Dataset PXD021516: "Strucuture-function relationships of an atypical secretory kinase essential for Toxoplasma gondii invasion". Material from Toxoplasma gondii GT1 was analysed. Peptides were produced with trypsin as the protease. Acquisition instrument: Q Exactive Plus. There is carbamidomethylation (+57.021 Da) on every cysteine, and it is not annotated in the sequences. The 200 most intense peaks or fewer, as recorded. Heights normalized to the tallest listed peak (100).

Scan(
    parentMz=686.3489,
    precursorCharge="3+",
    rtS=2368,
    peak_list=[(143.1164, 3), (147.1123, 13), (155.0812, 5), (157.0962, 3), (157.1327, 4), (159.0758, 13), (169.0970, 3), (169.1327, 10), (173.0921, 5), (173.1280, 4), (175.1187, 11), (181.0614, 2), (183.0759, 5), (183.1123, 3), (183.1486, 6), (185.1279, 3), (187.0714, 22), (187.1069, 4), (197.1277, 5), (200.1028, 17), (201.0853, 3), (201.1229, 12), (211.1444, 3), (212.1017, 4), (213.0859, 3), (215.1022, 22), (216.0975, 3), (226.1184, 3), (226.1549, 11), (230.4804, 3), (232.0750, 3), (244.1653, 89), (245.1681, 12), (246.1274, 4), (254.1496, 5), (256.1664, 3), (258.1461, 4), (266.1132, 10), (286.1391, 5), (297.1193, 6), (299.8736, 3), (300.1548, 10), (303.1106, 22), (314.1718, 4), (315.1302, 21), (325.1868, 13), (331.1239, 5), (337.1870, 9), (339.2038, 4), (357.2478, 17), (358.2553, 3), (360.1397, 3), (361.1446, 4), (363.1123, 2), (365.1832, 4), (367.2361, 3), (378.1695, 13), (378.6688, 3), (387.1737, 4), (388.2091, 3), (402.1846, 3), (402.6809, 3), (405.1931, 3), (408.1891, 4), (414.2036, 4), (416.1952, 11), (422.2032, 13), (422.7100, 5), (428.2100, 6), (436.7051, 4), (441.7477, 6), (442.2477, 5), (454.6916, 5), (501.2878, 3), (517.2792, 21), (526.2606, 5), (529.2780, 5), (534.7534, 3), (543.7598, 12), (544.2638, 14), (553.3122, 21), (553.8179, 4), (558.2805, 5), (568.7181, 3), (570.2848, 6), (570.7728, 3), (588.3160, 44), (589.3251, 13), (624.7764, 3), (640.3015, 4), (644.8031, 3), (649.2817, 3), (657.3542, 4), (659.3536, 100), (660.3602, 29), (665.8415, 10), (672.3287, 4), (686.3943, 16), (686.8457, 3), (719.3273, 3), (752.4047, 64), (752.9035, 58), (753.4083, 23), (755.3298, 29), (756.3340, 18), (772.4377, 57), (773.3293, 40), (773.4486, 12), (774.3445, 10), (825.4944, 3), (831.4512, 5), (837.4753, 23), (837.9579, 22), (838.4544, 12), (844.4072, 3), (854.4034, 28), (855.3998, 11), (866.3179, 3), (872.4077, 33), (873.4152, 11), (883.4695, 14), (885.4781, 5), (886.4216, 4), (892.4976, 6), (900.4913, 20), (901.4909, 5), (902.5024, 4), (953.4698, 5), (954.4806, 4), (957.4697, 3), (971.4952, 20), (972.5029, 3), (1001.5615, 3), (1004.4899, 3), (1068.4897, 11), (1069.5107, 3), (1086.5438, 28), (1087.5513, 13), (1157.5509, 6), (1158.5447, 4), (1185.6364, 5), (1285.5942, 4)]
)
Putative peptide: EANKTNDVVDAQLAACLPK [0.99]
PTMs: only the fixed ones
Elemental formula: C86H145N25O31S
Bonds covered: 15 of 18
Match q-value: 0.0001
Protein's organism: Toxoplasma gondii
Neutral mass: 2056.025 Da
Stretches of unproven order: E1-A2, K4-T5, N6-D7
Explained peaks:
| m/z | ion |
|---|---|
| 147.11 | y1+ |
| 157.13 | int LA-CO |
| 159.08 | int DA-CO |
| 173.09 | a2+ |
| 183.08 | b2-H2O+ |
| 183.15 | int LP-CO |
| 185.13 | int LA |
| 187.07 | int DA |
| 187.11 | int DV-CO |
| 200.10 | int AQ |
| 201.09 | b2+ |
| 211.14 | int LP |
| 215.10 | int DV |
| 216.10 | int TN |
| 226.15 | y2-H2O+ |
| 232.08 | int AC |
| 244.17 | y2+ |
| 245.17 | y2+ M+1 |
| 256.17 | int LAA |
| 286.14 | int VDA |
| 297.12 | b3-H2O+ |
| 303.11 | int AAC |
| 314.17 | int DVV |
| 315.13 | b3+ |
| 331.12 | int TND |
| 357.25 | y3+ |
| 378.17 | b7-H2O++ |
| 378.67 | b7-H2O++ M+1 |
| 387.17 | b7++ |
| 416.20 | int LAAC |
| 428.21 | int NDVV |
| 436.71 | b8++ |
| 517.28 | y4+ |
| 526.26 | b5-H2O+ |
| 534.75 | b10-H2O++ |
| 543.76 | b10++ |
| 544.26 | b5+ |
| 570.77 | b11-NH3++ |
| 588.32 | y5+ |
| 640.30 | b6-H2O+ |
| 659.35 | y6+ |
| 660.36 | y6+ M+1 |
| 755.33 | b7-H2O+ |
| 756.33 | b7-H2O+ M+1 |
| 772.44 | y7+ |
| 773.33 | b7+ |
| 854.40 | b8-H2O+ |
| 855.40 | b8-H2O+ M+1 |
| 872.41 | b8+ |
| 873.42 | b8+ M+1 |
| 883.47 | y8-NH3+ |
| 900.49 | y8+ |
| 901.49 | y8+ M+1 |
| 902.50 | y8+ M+2 |
| 953.47 | b9-H2O+ |
| 954.48 | b9-H2O+ M+1 |
| 971.50 | b9+ |
| 972.50 | b9+ M+1 |
| 1068.49 | b10-H2O+ |
| 1069.51 | y10-NH3+ |
| 1086.54 | y10+ |
| 1087.55 | y10+ M+1 |
| 1157.55 | b11+ |
| 1158.54 | b11+ M+1 |
| 1185.64 | y11+ |
| 1285.59 | b12+ |